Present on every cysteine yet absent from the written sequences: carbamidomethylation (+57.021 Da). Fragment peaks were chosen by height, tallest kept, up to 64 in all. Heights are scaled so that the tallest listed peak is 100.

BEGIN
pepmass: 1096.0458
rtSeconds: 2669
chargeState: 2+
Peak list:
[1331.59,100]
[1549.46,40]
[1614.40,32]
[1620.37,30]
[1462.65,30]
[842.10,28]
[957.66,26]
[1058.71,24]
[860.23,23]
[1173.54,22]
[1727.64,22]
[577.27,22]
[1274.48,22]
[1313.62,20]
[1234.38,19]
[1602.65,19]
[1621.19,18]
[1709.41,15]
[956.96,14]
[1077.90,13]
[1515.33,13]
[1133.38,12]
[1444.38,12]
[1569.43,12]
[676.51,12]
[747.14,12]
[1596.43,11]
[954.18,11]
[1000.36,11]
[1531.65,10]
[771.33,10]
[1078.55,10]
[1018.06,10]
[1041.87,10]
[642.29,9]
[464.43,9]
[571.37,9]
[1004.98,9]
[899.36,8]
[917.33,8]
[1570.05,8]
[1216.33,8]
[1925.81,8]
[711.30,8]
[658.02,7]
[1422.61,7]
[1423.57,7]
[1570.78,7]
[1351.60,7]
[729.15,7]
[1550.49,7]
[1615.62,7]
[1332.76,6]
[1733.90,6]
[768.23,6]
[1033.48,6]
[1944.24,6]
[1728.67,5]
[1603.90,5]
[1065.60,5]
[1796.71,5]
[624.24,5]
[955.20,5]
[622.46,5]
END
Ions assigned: 577.27 = y5; 747.14 = y7 +AV; 957.66 = y9 +PL; 1058.71 = y10 +T; 1173.54 = y11 +D; 1274.48 = y12 +T; 1331.59 = y13 +G; 1462.65 = y14 +M; 1549.46 = y15 +S; 1733.90 = y17 +IA; 571.37 = b6; 642.29 = b7 +A; 729.15 = b8 +S; 860.23 = b9 +M; 917.33 = b10 +G; 1133.38 = b12 +TD; 1234.38 = b13 +T; 1444.38 = b15 +PL; 1515.33 = b16 +A; 1614.40 = b17 +V; 1727.64 = b18 +L; 1531.65 = y15-H2O; 1602.65 = y16-H2O; 624.24 = b7-H2O; 711.30 = b8-H2O; 842.10 = b9-H2O; 899.36 = b10-H2O; 1000.36 = b11-H2O; 1216.33 = b13-H2O; 1796.71 = b19-H2O; 1925.81 = b20-H2O; 1313.62 = y13-H2O or b14-H2O; 1332.76 = y13 isotope; 1550.49 = y15 isotope; 1728.67 = b18 isotope
Ranked matches: {"AGEEAIASMGTDTPLAVLSETK": "99%"}
Mass error: +2.0 ppm
Explained intensity: 69%
Cleavages seen: 13 of 21
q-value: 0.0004
Protein match: Ferredoxin-dependent glutamate synthase 1 (gltB_2, A0A136WEB2)
Residues: 489-510
Taxon: Anaerotignum neopropionicum
Observed mass: 2190.077 Da
Residues the ladder does not order: A1-A5, P14-L15, S19-K22

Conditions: Organisms in this study: Acetobacterium wieringae and Anaerotignum neopropionicum DSM 3847. Proteolytic enzyme: trypsin. How were the spectra acquired? On LTQ Orbitrap, using CID. Fragment tolerance: 0.5 m/z.